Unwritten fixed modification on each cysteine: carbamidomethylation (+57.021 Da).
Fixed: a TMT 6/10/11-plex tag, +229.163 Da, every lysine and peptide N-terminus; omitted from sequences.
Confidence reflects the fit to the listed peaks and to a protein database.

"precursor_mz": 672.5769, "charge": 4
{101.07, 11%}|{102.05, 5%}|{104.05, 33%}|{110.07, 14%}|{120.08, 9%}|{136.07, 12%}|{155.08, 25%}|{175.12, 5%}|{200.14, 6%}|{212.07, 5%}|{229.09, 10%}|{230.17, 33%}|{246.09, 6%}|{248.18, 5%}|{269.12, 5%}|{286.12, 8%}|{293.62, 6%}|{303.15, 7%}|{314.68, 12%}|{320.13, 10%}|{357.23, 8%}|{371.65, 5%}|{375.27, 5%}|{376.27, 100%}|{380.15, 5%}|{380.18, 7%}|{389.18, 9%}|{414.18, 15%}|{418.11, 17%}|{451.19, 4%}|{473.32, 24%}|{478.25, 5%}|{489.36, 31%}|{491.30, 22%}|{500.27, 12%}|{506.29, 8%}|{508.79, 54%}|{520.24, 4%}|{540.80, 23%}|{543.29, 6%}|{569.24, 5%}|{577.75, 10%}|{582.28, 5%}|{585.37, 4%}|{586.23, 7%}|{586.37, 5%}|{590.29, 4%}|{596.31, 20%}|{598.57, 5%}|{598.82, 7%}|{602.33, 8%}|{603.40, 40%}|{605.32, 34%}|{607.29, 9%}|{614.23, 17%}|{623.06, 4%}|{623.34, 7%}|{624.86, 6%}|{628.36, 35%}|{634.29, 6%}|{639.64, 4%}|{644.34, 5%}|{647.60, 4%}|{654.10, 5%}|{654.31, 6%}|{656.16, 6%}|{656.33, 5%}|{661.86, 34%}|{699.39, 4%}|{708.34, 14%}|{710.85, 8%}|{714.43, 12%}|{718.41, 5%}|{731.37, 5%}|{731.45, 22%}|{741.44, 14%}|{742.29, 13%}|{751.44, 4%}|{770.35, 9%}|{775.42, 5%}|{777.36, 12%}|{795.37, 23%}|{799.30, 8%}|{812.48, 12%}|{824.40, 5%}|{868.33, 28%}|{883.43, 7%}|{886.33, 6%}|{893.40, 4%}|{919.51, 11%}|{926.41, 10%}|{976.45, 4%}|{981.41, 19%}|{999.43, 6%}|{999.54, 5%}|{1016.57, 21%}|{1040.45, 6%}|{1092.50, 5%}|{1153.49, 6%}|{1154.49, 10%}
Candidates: {"M[Oxidation]TETSMNNLLES[Phospho]AQALHDK": 0.99}
Formula: C103[13C]8H186N27[15N]2O41PS2
Theoretical neutral mass: 2686.2749 Da
Share of listed intensity explained: 43%
Bond coverage: 15 of 18
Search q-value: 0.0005
Protein: Asialoglycoprotein receptor 1 (asgr1a, F8W3Q0)
Protein's organism: Danio rerio
Ions assigned: 376.27 -> y_1, 491.30 -> y_2, 628.36 -> y_3, 314.68 -> y_3++, 741.44 -> y_4, 812.48 -> y_5, 506.29 -> y_7++, 654.31 -> y_9++, 710.85 -> y_10++, 478.25 -> b_2, 607.29 -> b_3, 708.34 -> b_4, 795.37 -> b_5, 926.41 -> b_6, 1040.45 -> b_7, 1154.49 -> b_8, 540.80 -> y_8-H3PO4++, 605.32 -> y_9-H3PO4++, 661.86 -> y_10-H3PO4++, 718.41 -> y_11-H3PO4++, 775.42 -> y_12-H3PO4++, 543.29 -> b_3-CH4SO, 644.34 -> b_4-CH4SO, 731.37 -> b_5-CH4SO, 777.36 -> b_5-H2O, 976.45 -> b_7-CH4SO, 101.07 -> Imm-Q, 102.05 -> Imm-E, 104.05 -> Imm-M, 110.07 -> Imm-H, 230.17 -> whole tag

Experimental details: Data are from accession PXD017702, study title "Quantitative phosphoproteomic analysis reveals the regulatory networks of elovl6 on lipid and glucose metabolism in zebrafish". Derived from Danio rerio. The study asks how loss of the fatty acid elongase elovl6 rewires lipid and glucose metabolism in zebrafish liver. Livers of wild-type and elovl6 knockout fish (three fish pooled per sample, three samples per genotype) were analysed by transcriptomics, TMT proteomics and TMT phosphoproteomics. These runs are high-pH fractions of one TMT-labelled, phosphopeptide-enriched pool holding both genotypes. Sample conditions: material: liver; extract: IMAC phosphopeptide enrichment; tmt mix: wild type and elovl6 knockout livers. Digestion protease: trypsin. The measurements used Q Exactive Plus as the mass spectrometer and HCD for fragmentation.